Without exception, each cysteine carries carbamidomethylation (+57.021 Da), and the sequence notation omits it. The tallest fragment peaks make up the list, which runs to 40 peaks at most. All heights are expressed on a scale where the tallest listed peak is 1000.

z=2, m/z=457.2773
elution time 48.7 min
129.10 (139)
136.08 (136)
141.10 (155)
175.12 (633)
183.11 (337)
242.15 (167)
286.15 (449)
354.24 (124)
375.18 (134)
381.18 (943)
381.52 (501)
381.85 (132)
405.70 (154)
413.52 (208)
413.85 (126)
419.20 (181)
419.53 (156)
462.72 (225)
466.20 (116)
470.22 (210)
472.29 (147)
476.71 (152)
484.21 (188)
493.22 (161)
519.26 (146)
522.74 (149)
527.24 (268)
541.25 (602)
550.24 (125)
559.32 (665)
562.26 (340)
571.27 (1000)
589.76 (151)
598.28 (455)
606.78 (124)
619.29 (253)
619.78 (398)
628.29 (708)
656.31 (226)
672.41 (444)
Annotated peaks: {"175.12": "y1", "242.15": "b3", "472.29": "y4", "559.32": "y5", "672.41": "y6"}
Match: AGLLSSPLR
Conf.: secure
Mods: none; Formula: C40H72N12O12; Calculated mass: 912.5393 Da; Mass error: +0.9 ppm; Explained intensity: 17%; Bond coverage: 4 of 8; Precursor neutral mass: 912.540 Da

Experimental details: The biological source of the sample is Moorella thermoacetica ATCC 39073. Recorded for this sample: strain: ATCC 39073. The sample was digested using trypsin. Precursors were fragmented using HCD; instrument: Orbitrap Fusion Lumos.